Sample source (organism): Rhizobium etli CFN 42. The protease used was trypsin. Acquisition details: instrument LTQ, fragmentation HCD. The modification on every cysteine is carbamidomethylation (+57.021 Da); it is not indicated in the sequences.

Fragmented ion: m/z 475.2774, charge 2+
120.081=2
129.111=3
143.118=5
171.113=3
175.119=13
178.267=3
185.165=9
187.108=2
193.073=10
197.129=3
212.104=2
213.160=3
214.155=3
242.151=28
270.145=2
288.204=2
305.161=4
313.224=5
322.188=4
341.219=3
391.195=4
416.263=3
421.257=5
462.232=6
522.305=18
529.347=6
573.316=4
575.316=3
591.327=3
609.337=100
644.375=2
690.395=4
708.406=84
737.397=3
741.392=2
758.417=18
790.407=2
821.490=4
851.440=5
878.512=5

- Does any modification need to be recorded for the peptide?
  The answer is no.

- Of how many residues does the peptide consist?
  9 residues in total.

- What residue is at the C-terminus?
  Arginine, i.e. R.

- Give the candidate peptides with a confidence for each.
  AGIVSTVFR
Est. probability: 0.99

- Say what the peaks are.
  Imm-F (120.081) | internal GI-CO (143.118) | internal GI (171.113) | y1 (175.119) | internal IV-CO (185.165) | internal VS (187.108) | internal IV (213.160) | a3 (214.155) | b3 (242.151) | y2-NH3 (305.161) | a4 (313.224) | y2 (322.188) | b4 (341.219) | y3 (421.257) | y4 (522.305) | y5-H2O (591.327) | y5 (609.337) | y6-H2O (690.395) | y6 (708.406) | y7 (821.490) | y8 (878.512)